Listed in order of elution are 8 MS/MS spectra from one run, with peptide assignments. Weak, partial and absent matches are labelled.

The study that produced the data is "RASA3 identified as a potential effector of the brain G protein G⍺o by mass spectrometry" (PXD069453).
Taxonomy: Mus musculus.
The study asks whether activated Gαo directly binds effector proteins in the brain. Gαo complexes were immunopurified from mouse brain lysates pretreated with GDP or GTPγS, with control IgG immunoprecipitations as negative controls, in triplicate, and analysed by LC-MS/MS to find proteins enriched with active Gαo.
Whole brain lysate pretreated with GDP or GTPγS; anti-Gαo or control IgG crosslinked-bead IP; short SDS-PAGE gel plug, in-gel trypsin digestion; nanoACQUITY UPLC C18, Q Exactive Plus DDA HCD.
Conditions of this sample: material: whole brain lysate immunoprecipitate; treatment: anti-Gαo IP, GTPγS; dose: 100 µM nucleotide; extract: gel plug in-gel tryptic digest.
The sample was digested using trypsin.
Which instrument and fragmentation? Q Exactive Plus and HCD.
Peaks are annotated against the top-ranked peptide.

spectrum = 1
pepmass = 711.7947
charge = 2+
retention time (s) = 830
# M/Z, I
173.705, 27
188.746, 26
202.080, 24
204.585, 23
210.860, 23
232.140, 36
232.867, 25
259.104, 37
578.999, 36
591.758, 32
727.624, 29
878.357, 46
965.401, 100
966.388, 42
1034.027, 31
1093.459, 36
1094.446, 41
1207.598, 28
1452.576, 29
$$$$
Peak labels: 232.140 [y(2)], 878.357 [y(10)], 965.401 [y(11)], 1093.459 [y(13)], 202.080 [b(2)], 259.104 [b(3)]
Candidates, best first:
#1 NSGAGASGGSGSGEN(+0.98)GR, 0.90
Chemical formula: C51H83N21O27 | Theoretical neutral mass: 1421.5767 Da | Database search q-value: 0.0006 | Precursor neutral mass: 1421.575 Da | Order taken from the database: N1-S2, G5-A6, G8-N15, G16-R17

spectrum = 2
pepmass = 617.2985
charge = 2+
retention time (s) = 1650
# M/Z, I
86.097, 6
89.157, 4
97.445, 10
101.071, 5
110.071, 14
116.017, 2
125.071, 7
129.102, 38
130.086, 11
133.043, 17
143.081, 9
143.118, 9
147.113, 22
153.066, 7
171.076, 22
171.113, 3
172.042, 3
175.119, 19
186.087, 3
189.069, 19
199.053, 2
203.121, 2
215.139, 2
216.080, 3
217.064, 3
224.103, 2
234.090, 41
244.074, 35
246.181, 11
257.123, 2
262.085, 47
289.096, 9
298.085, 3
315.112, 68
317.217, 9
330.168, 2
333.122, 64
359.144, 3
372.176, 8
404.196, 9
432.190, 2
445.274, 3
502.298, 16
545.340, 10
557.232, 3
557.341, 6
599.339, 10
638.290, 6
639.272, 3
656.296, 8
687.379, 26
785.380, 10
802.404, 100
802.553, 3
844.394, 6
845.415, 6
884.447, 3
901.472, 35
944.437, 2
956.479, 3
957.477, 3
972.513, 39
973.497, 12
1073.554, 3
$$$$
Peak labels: 147.113 [y(1)], 246.181 [y(2)], 317.217 [y(3)], 445.274 [y(4)], 502.298 [y(5)], 687.379 [y(7)], 802.404 [y(8)], 901.472 [y(9)], 972.513 [y(10)], 1073.554 [y(11)], 262.085 [b(2)], 333.122 [b(3)], 432.190 [b(4)], 129.102 [y(1)-H2O], 130.086 [y(1)-NH3], 785.380 [y(8)-NH3], 884.447 [y(9)-NH3], 244.074 [b(2)-H2O], 315.112 [b(3)-H2O], 133.043 [a(1)], 234.090 [a(2)], 404.196 [a(4)], 143.118 [int(AV-CO)], 171.113 [int(AV)], 186.087 [int(GQ)], 257.123 [int(GQA)], 101.071 [Imm-Q]
Candidates, best first:
#1 C(+57.02)TAVN(+0.98)GQGQAVK, 0.98
Chemical formula: C49H84N16O19S | Theoretical neutral mass: 1232.5819 Da | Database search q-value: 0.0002 | Precursor neutral mass: 1232.582 Da | Order taken from the database: G6-Q7

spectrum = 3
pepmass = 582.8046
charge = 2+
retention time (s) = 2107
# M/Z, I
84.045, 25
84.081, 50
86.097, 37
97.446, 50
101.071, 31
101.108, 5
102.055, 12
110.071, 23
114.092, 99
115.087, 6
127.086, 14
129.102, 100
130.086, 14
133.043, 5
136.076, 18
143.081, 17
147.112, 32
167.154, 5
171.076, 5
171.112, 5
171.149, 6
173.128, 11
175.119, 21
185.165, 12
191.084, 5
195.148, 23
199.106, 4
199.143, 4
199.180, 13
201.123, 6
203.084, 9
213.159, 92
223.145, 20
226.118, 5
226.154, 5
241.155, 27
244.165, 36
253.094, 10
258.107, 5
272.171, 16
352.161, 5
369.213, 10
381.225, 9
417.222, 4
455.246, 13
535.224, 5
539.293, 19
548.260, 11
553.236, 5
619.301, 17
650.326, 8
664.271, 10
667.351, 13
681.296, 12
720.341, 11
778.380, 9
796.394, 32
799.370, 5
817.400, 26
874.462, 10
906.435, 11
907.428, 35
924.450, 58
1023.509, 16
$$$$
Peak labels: 147.112 [y(1)], 244.165 [y(2)], 381.225 [y(3)], 539.293 [y(5)], 667.351 [y(6)], 796.394 [y(7)], 924.450 [y(8)], 241.155 [b(2)], 369.213 [b(3)], 129.102 [y(1)-H2O], 130.086 [y(1)-NH3], 226.154 [y(2)-H2O], 650.326 [y(6)-NH3], 778.380 [y(7)-H2O], 906.435 [y(8)-H2O], 907.428 [y(8)-NH3], 223.145 [b(2)-H2O], 114.092 [a(1)], 213.159 [a(2)], 258.107 [int(QE)], 84.045 [Imm-E-H2O], 84.081 [Imm-K-NH3], 101.071 [Imm-Q], 101.108 [Imm-K], 102.055 [Imm-E], 110.071 [Imm-H]
Candidates, best first:
#1 (+42.01)-VVQEQGTHPK, 0.80
Precursor neutral mass: 1163.595 Da

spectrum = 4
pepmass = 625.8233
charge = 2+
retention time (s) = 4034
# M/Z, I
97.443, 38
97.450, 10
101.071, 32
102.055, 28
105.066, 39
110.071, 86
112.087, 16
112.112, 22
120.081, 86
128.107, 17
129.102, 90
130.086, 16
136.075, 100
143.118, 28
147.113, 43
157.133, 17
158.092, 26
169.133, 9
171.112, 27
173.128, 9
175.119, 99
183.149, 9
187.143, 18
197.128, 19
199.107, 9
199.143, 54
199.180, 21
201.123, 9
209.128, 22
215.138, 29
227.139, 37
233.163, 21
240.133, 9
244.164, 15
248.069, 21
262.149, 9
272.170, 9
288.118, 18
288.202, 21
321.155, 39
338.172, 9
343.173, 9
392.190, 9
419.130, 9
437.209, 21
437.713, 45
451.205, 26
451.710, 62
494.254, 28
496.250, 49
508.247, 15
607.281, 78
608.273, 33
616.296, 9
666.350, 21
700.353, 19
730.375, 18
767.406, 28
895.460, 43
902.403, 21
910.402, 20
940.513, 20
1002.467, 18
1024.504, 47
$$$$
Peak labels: 175.119 [y(1)], 262.149 [y(2)], 666.350 [y(5)], 767.406 [y(6)], 895.460 [y(7)], 1024.504 [y(8)], 227.139 [b(2)], 158.092 [y(1)-NH3], 209.128 [b(2)-H2O], 338.172 [b(3)-H2O], 112.112 [a(1)], 199.143 [a(2)], 101.071 [Imm-Q], 102.055 [Imm-E], 112.087 [Imm-R-NH3], 136.075 [Imm-Y]
Candidates, best first:
#1 (+26.02)-ISEQTYQLSR, 0.70
Precursor neutral mass: 1249.632 Da

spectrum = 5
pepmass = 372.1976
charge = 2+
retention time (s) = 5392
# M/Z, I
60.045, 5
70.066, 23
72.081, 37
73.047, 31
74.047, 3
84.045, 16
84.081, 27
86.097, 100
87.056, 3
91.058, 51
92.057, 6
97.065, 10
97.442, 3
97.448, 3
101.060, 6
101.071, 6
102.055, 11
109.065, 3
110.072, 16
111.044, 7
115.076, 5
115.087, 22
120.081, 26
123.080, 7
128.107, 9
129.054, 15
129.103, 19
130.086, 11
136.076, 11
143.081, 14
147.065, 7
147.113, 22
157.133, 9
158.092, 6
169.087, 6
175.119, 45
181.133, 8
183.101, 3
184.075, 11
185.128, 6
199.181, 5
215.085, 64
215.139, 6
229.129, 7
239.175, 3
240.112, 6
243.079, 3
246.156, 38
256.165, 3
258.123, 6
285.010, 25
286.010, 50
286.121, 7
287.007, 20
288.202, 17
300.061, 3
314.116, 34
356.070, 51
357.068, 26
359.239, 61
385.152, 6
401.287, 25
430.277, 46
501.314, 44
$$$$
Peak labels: 175.119 [y(1)], 246.156 [y(2)], 359.239 [y(3)], 430.277 [y(4)], 501.314 [y(5)], 243.079 [b(2)], 314.116 [b(3)], 385.152 [b(4)], 158.092 [y(1)-NH3], 229.129 [y(2)-NH3], 215.085 [a(2)], 286.121 [a(3)], 115.087 [int(AA-CO)], 143.081 [int(AA)], 157.133 [int(AL-CO)], 185.128 [int(AL)], 256.165 [int(AAL)], 72.081 [Imm-V], 86.097 [Imm-L/I]
Candidates, best first:
#1 C(+39.99)VAALAR, 0.75
Precursor neutral mass: 742.381 Da

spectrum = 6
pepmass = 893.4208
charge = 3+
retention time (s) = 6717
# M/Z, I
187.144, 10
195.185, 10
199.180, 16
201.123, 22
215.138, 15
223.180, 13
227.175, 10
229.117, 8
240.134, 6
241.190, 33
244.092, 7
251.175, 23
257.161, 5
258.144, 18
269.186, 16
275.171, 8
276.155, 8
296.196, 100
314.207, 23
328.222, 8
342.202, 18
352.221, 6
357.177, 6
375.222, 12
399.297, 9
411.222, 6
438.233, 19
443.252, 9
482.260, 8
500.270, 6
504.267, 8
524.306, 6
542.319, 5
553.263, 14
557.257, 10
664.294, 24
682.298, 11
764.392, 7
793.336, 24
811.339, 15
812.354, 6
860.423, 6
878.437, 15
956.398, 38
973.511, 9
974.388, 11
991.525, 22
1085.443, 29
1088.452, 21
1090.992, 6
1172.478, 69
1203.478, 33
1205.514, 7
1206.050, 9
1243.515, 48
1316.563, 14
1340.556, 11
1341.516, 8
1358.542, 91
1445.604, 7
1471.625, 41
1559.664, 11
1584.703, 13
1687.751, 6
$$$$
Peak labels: 275.171 [y(2)], 438.233 [y(3)], 553.263 [y(4)], 682.298 [y(5)], 811.339 [y(6)], 1088.452 [y(8)], 1203.478 [y(9)], 1316.563 [y(10)], 1445.604 [y(11)], 1559.664 [y(12)], 1687.751 [y(13)], 1090.992 [y(17) 2+], 269.186 [b(2)], 764.392 [b(6)], 878.437 [b(7)], 991.525 [b(8)], 257.161 [y(2)-H2O], 258.144 [y(2)-NH3], 664.294 [y(5)-H2O], 793.336 [y(6)-H2O], 956.398 [y(7)-H2O], 251.175 [b(2)-H2O], 352.221 [b(3)-H2O], 860.423 [b(7)-H2O], 973.511 [b(8)-H2O], 241.190 [a(2)], 357.177 [int(ENI)]
Candidates, best first:
#1 (+42.01)-LLTQHENIKNEIDNYEEDYQK, 0.90
Chemical formula: C116H176N30O43 | Theoretical neutral mass: 2677.2508 Da | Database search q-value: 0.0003 | Precursor neutral mass: 2677.241 Da | Order taken from the database: L1-L2, T3-Q4, H5-E6, N14-Y15, Q20-K21

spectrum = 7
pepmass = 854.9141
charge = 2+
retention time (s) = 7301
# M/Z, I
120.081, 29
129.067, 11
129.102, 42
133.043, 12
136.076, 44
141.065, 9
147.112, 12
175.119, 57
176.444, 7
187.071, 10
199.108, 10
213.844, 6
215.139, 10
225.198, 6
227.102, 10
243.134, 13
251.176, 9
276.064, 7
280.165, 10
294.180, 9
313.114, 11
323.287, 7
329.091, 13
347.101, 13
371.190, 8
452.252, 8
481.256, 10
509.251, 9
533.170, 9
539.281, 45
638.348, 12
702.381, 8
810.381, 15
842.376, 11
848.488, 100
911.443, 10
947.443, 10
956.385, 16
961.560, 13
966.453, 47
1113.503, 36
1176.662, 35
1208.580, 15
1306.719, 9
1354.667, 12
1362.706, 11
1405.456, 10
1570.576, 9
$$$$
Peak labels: 147.112 [y(1)], 294.180 [y(2)], 452.252 [y(4)], 539.281 [y(5)], 638.348 [y(6)], 848.488 [y(8)], 961.560 [y(9)], 1176.662 [y(11)], 1362.706 [y(13)], 187.071 [b(2)], 347.101 [b(3)], 533.170 [b(5)], 129.102 [y(1)-H2O], 329.091 [b(3)-H2O], 120.081 [Imm-F], 133.043 [Imm-C(cam)]
Candidates, best first:
#1 (+42.01)-GSC(+57.02)GESQLPLVSSAFK, 0.85
Chemical formula: C73H117N19O26S | Theoretical neutral mass: 1707.8138 Da | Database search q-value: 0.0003 | Precursor neutral mass: 1707.814 Da | Order taken from the database: G1-S2, G4-E5, S6-Q7, P9-L10, S13-A14

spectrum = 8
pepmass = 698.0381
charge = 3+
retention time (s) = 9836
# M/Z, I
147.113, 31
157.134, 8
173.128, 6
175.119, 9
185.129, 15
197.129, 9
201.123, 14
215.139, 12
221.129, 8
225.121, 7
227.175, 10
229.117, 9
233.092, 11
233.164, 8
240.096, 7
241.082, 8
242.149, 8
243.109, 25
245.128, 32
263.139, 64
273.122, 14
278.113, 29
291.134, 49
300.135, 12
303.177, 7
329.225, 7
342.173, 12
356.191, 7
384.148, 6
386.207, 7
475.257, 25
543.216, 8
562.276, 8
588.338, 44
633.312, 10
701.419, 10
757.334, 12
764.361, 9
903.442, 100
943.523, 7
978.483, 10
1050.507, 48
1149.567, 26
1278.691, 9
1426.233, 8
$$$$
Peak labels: 147.113 [y(1)], 903.442 [y(8)], 1050.507 [y(9)], 1149.567 [y(10)], 291.134 [b(2)], 475.257 [b(4)], 588.338 [b(5)], 701.419 [b(6)], 943.523 [b(8)], 273.122 [b(2)-H2O], 386.207 [b(3)-H2O], 263.139 [a(2)], 157.134 [int(LA-CO)], 185.129 [int(LA)], 227.175 [int(LI)], 243.109 [int(NQ)], 245.128 [int(FP)], 342.173 [int(NQV)], 356.191 [int(INQ)]
Candidates, best first:
#1 (+42.01)-TFLALINQVFPAEEDSKK, 0.40
Precursor neutral mass: 2091.092 Da